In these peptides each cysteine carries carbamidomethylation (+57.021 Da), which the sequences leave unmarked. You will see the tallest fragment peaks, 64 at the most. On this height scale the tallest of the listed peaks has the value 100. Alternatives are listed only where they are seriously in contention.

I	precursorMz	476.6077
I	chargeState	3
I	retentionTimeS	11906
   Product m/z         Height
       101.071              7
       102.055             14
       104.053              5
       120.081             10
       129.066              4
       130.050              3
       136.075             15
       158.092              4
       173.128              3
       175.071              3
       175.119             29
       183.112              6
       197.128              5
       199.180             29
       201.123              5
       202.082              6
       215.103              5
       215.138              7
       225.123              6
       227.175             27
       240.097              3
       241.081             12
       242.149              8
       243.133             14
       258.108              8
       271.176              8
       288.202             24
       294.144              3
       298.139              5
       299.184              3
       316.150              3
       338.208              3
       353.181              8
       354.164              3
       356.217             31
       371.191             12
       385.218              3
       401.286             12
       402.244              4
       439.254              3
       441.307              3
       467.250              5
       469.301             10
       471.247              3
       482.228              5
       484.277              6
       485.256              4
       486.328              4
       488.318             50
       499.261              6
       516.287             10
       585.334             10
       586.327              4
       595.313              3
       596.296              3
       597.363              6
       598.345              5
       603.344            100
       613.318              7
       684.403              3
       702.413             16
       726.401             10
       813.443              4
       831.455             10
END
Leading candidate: LLELQEVDSLLR (confident)
Chemical formula: C63H110N16O21
Explained intensity: 78%
Bond coverage: 10 of 11
Protein: Integrin beta-4 (ITGB4, P16144)
Protein positions: 1061-1072
Neutral mass: 1426.801 Da
Assignments:
m/z 101.071: immonium Q
m/z 102.055: immonium E
m/z 158.092: y1-NH3
m/z 173.128: internal SL-CO
m/z 175.119: y1
m/z 183.112: internal SL-H2O
m/z 199.180: a2
m/z 201.123: internal SL
m/z 215.103: internal VD
m/z 215.138: internal LE-CO
m/z 225.123: internal LE-H2O
m/z 227.175: b2
m/z 240.097: internal QE-H2O
m/z 242.149: internal LQ
m/z 243.133: internal LE
m/z 258.108: internal QE
m/z 271.176: y2-NH3
m/z 288.202: y2
m/z 298.139: internal DSL-H2O
m/z 316.150: internal DSL
m/z 338.208: b3-H2O
m/z 353.181: internal ELQ-H2O
m/z 356.217: b3
m/z 371.191: internal ELQ
m/z 401.286: y3
m/z 441.307: a4
m/z 469.301: b4
m/z 484.277: internal LELQ
m/z 488.318: y4
m/z 585.334: y5-H2O
m/z 597.363: b5
m/z 603.344: y5
m/z 684.403: y6-H2O
m/z 702.413: y6
m/z 726.401: b6
m/z 813.443: y7-H2O
m/z 831.455: y7

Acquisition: Species sampled: Homo sapiens. The sample: material: colorectal tissue, microdissected cells (FFPE); clinical group: adenoma. The enzyme used for digestion was trypsin. Fragmentation was done with HCD.